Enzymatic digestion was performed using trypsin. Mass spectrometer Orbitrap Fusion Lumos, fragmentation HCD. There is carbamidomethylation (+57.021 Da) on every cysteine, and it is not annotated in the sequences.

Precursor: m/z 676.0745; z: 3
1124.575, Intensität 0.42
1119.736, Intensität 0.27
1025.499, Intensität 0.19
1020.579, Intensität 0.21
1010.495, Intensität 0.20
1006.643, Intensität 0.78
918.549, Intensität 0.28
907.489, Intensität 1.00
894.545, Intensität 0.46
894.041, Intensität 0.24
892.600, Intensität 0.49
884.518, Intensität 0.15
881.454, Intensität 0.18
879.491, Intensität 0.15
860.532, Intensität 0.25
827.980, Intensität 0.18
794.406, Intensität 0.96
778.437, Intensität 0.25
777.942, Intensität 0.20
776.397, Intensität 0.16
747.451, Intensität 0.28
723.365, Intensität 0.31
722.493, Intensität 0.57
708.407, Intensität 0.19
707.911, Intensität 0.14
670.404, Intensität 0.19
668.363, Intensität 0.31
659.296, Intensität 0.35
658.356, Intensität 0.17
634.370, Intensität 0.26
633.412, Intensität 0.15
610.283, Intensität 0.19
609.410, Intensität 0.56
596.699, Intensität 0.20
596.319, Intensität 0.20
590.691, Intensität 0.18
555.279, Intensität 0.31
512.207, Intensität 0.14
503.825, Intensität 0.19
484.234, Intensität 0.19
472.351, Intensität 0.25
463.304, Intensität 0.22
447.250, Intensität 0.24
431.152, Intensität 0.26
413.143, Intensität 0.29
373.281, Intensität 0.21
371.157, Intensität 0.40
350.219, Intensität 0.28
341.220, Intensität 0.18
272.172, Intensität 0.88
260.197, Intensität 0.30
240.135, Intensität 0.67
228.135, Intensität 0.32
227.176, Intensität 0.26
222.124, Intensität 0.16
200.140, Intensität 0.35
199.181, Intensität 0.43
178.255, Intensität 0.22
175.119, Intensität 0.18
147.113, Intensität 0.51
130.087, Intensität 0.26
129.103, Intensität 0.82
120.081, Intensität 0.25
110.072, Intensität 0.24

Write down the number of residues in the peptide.
Its length is 19 residues.

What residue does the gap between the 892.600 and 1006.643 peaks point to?
That is a gap of 114.043, so it matches asparagine (N) (residue mass 114.043).

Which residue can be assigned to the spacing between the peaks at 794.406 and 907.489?
A difference of 113.083 is observed; it matches leucine or isoleucine (L/I), residue mass 113.084.

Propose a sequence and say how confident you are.
1. [Gln->pyro-Glu]-QKPGTDLALLNGLLHVIIK | 99%

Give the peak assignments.
- 110.07: H immonium
- 129.10: y1-H2O
- 130.09: y1-NH3
- 147.11: y1
- 199.18: internal LL-CO
- 200.14: internal LN-CO
- 222.12: b2-H2O
- 227.18: internal LL
- 228.14: internal LN
- 240.14: b2
- 260.20: y2
- 341.22: internal LLN
- 350.22: internal LHV
- 371.16: internal PGTD
- 373.28: y3
- 463.30: internal LLHV
- 472.35: y4
- 503.83: y9++
- 555.28: internal PGTDLA
- 596.32: b12++
- 609.41: y5
- 610.28: b6
- 670.40: prec-NH3+++
- 722.49: y6
- 723.37: b7
- 776.40: b8-H2O
- 777.94: b15++
- 778.44: b15++ iso1
- 794.41: b8
- 879.49: a9
- 892.60: y8
- 894.04: y17++
- 894.55: y17++ iso1
- 907.49: b9
- 1006.64: y9
- 1020.58: b10
- 1119.74: y10